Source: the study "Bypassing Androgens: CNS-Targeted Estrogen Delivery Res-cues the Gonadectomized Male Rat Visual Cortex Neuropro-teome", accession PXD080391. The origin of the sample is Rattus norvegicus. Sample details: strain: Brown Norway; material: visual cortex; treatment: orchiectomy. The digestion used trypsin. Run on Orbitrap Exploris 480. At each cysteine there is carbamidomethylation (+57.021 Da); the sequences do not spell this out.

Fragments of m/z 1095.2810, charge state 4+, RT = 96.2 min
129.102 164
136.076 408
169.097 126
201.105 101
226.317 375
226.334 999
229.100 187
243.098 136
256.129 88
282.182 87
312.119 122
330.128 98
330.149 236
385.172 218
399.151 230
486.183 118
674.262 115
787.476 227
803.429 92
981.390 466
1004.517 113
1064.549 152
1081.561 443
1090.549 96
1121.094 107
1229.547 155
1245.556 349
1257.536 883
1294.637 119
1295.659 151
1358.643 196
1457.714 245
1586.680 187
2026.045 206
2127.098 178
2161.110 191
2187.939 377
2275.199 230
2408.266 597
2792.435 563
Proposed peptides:
1. RSDSYQEDIYPMTPGTEPALTPDEWLGGVNRDPVLMSLK [0.60]
2. none of these [0.40]
Measured neutral mass: 4377.095 Da
Identified fragments:
mz,ion
129.102,y1-H2O
136.076,Imm-Y
256.129,internal TPG
282.182,internal PAL
330.149,internal PMT
385.172,internal PGTE
787.476,y7
803.429,y22^3
981.390,b8
1004.517,y18-H2O^2
1229.547,a10
1257.536,b10
1586.680,b13
2026.045,y18
2127.098,y19
2408.266,y22
2792.435,y26